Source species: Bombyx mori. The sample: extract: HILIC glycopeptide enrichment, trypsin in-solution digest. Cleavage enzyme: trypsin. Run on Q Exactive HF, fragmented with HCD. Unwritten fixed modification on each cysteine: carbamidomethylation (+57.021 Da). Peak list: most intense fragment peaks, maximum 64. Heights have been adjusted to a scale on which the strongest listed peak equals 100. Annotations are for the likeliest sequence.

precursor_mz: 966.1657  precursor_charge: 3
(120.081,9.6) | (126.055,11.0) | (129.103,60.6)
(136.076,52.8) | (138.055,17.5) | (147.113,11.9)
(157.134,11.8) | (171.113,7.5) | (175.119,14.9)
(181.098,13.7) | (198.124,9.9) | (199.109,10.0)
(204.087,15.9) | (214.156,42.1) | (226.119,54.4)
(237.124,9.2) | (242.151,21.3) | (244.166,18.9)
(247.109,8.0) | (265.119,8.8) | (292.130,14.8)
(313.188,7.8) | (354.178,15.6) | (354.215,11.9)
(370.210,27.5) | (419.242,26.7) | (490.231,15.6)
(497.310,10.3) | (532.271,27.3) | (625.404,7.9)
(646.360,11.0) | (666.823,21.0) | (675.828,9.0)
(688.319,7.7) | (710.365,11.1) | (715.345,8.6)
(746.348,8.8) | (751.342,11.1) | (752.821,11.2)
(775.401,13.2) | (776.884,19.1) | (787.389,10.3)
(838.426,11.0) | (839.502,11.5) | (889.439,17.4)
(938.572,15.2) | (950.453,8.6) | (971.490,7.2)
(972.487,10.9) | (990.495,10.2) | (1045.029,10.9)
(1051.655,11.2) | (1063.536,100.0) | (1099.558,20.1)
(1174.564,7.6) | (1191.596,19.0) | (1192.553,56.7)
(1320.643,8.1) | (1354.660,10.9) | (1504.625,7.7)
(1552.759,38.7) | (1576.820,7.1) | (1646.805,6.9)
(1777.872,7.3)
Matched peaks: 147.113 y1, 751.342 y7, 1320.643 y12, 688.319 b6, 787.389 b7, 950.453 b8, 1063.536 b9, 532.271 b9^2, 675.828 b12^2, 1576.820 b14, 129.103 y1-18, 1174.564 b10-18, 666.823 b12-18^2, 157.134 a2, 136.076 imm(Y)
Plausible peptides:
1) ALNDHHVYLEGTLLKPNMVTAGQSCK [0.90]
PTMs: only the fixed ones
Error: +13.2 ppm
Cleavages seen: 8 of 25
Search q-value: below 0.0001
Looks chimeric with: YTISASNAHGNDSADIEVIVVDKPGVPK (3+), giving 244.166 y2, 265.119 b2, 497.310 y5, 625.404 y6, 839.502 y8, 938.572 y9, 1051.655 y10